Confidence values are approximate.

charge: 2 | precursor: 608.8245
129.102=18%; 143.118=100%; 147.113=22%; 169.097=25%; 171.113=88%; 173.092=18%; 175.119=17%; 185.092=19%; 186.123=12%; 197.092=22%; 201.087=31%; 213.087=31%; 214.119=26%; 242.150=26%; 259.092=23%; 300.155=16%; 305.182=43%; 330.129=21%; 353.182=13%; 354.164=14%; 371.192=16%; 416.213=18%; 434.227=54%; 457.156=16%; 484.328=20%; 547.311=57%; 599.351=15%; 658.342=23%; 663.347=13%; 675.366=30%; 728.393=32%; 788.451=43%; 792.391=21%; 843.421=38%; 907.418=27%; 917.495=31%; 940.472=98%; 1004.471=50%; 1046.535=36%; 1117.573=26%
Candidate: VAEELQIESAK, 99%
Mods: none | Calculated mass: 1215.6347 Da | Precursor error: -0.2 ppm | Intensity explained: 60% | Bond coverage: 9 of 10 | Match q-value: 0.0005 | Precursor neutral mass: 1215.634 Da
Identified fragments:
129.102=18% y1-H2O+; 143.118=100% a2+; 147.113=22% y1+; 169.097=25% ?; 171.113=88% b2+; 173.092=18% int. AE-CO; 175.119=17% ?; 185.092=19% ?; 186.123=12% ?; 197.092=22% ?; 201.087=31% int. AE; 213.087=31% ?; 214.119=26% ?; 242.150=26% int. LQ; 259.092=23% int. EE; 300.155=16% b3+; 305.182=43% y3+; 330.129=21% int. AEE; 353.182=13% int. ELQ-H2O; 354.164=14% ?; 371.192=16% int. ELQ; 416.213=18% y4-H2O+; 434.227=54% y4+; 457.156=16% ?; 484.328=20% ?; 547.311=57% y5+; 599.351=15% ?; 658.342=23% y6-NH3+; 663.347=13% ?; 675.366=30% y6+; 728.393=32% ?; 788.451=43% y7+; 792.391=21% ?; 843.421=38% ?; 907.418=27% ?; 917.495=31% y8+; 940.472=98% ?; 1004.471=50% ?; 1046.535=36% y9+; 1117.573=26% y10+

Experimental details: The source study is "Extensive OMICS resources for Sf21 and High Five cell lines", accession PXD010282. Species listed for the study: Spodoptera frugiperda and Trichoplusia ni. Proteins were proteolysed with trypsin. Note that fragments of known charge are reported as if singly charged.